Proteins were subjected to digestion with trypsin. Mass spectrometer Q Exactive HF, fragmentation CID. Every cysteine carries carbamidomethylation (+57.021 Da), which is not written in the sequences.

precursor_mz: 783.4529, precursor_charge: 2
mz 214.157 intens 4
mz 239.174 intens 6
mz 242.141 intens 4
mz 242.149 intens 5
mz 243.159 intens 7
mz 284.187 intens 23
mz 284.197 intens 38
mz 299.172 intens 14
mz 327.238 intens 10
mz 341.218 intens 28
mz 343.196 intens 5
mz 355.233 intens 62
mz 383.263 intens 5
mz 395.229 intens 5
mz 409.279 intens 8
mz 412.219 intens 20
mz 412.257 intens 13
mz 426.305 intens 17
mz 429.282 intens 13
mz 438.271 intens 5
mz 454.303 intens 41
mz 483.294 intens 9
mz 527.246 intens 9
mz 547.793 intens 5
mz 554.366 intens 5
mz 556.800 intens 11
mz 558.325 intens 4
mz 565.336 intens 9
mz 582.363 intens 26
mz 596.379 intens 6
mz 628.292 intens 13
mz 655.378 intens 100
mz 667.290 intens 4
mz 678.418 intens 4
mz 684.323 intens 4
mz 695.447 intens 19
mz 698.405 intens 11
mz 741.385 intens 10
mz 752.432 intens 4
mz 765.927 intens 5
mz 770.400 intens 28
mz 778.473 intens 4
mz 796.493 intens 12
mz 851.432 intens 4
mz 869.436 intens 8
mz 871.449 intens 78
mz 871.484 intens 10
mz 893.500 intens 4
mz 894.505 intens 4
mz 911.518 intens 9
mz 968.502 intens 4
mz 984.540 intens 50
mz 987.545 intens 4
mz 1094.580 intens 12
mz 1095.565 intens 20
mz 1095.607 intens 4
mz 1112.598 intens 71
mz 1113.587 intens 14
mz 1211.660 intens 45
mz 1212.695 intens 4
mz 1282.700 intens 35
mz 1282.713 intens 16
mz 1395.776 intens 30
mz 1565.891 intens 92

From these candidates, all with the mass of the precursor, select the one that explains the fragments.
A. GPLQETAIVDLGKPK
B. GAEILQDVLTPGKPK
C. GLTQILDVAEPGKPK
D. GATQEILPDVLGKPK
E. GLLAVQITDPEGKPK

Select E (GLLAVQITDPEGKPK).

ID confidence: 0.99
Ions assigned: int. QI-CO = 214.157; int. QI = 242.149; b_3 = 284.197; int. AVQ = 299.172; a_4 = 327.238; int. VQI = 341.218; int. QIT = 343.196; b_4 = 355.233; int. PEGK = 412.219; y_4-NH3 = 412.257; a_5 = 426.305; y_4 = 429.282; b_5 = 454.303; y_10-H2O++ = 547.793; a_6 = 554.366; y_10++ = 556.800; y_5 = 558.325; b_6-NH3 = 565.336; b_6 = 582.363; y_6 = 655.378; b_7-NH3 = 678.418; b_7 = 695.447; y_13++ = 698.405; y_7 = 770.400; b_8-H2O = 778.473; b_8 = 796.493; y_8 = 871.449; b_9-H2O = 893.500; b_9-NH3 = 894.505; b_9 = 911.518; y_9 = 984.540; y_10-H2O = 1094.580; y_10-NH3 = 1095.565; y_10 = 1112.598; y_11 = 1211.660; y_12 = 1282.700; y_13 = 1395.776; p = 1565.891